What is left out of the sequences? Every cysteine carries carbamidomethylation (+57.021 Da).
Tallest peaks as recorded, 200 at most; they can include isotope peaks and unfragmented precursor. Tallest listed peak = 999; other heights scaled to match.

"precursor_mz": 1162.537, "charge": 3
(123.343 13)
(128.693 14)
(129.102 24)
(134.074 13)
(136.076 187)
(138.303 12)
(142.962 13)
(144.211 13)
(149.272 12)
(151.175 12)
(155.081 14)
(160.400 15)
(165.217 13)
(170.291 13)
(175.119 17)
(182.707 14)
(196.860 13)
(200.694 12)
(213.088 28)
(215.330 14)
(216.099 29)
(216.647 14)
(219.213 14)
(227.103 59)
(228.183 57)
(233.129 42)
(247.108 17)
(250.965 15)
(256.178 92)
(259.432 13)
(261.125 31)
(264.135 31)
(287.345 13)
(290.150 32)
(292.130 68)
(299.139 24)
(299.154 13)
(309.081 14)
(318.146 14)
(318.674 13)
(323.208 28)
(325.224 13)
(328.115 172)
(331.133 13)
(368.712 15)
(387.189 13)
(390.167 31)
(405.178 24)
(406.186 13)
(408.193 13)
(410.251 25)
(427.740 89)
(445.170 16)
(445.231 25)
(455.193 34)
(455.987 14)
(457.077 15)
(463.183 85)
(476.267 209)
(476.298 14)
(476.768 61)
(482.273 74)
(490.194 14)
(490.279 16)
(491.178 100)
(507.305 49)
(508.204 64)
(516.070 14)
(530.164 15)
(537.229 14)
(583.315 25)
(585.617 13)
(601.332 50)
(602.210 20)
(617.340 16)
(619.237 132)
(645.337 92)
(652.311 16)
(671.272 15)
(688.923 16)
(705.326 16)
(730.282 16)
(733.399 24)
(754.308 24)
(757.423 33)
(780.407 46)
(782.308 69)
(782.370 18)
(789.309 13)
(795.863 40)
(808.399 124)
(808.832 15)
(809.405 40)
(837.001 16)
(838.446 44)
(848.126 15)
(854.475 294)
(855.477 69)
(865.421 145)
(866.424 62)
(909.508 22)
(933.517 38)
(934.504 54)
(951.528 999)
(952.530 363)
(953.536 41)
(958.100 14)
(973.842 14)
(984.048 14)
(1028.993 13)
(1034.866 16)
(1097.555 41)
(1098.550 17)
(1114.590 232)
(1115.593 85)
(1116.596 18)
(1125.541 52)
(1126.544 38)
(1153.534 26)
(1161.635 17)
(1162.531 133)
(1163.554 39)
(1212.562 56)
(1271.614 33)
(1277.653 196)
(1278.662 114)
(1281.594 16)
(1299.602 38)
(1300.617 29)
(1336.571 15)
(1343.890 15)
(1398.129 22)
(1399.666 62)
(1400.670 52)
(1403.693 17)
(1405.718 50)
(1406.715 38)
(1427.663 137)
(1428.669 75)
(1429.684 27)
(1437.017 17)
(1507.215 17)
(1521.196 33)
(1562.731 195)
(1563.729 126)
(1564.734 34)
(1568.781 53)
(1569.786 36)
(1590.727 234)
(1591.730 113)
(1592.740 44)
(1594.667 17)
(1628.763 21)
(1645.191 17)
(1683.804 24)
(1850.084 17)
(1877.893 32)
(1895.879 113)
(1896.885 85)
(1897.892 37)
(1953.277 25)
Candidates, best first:
1. RVPEYYGPYSSQYPDDYQYYPPGVRPESI	confident
Modified residues: none
Elemental formula: C162H221N37O50
Theoretical neutral mass: 3484.5888 Da
Matched intensity: 81%
Cleavages seen: 20 of 28
Protein: Pleckstrin homology domain-containing family A member 6 (PLEKHA6, Q9Y2H5)
Organism: Homo sapiens
Residues the ladder does not order: R1-V2, P3-E4, P8-Y9, P14-D15, G23-V24, P26-I29
Assigned peaks:
- y_4, 445.231
- y_5, 601.332
- y_7, 757.423
- y_8, 854.475
- y_8++, 427.740
- y_9, 951.528
- y_9++, 476.267
- y_10, 1114.590
- y_11, 1277.653
- y_12, 1405.718
- y_13, 1568.781
- y_14, 1683.804
- y_16, 1895.879
- b_2, 256.178
- b_4, 482.273
- b_5, 645.337
- b_6, 808.399
- b_7, 865.421
- b_9, 1125.541
- b_10, 1212.562
- b_11, 1299.602
- b_12, 1427.663
- b_13, 1590.727
- b_13++, 795.863
- b_25++, 1521.196
- y_9-H2O, 933.517
- y_9-NH3, 934.504
- y_10-NH3, 1097.555
- b_4-NH3++, 233.129
- b_11-H2O, 1281.594
- b_12-H2O++, 705.326
- a_2, 228.183
- a_5, 617.340
- a_6, 780.407
- a_11, 1271.614
- a_12, 1399.666
- a_13, 1562.731
- prec+++, 1162.531
- GP internal, 155.081
- PD internal, 213.088
- SQ internal, 216.099
- PE internal, 227.103
- PY internal, 261.125
- QY-CO internal, 264.135
- QY internal, 292.130
- YGP internal, 318.146
- PDD internal, 328.115
- PEY internal, 390.167
- GPYS internal, 405.178
- PGVR internal, 410.251
- YQY internal, 455.193
- YPDD internal, 491.178
- PPGVR internal, 507.305
- PDDYQ internal, 619.237
- Y immonium, 136.076
- y_9++ M+1, 476.768
- b_6 M+1, 809.405
- y_8 M+1, 855.477
- b_7 M+1, 866.424
- y_9 M+1, 952.530
- y_9 M+2, 953.536
- y_10-NH3 M+1, 1098.550
- y_10 M+1, 1115.593
- y_10 M+2, 1116.596
- b_9 M+1, 1126.544
- y_11 M+1, 1278.662
- a_12 M+1, 1400.670
- y_12 M+1, 1406.715
- b_12 M+1, 1428.669
- b_12 M+2, 1429.684
- a_13 M+1, 1563.729
- a_13 M+2, 1564.734
- y_13 M+1, 1569.786
- b_13 M+1, 1591.730
- b_13 M+2, 1592.740
- y_16 M+1, 1896.885
- y_16 M+2, 1897.892

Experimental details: In terms of species, the sample is from Homo sapiens. Sample conditions: clinical group: histologically normal; time: fetal; material: liver; extract: basic reversed-phase peptide fractionation; method: basic reversed-phase fractionation, LTQ Orbitrap Elite; fraction: 06. Note that fragmentation was by HCD.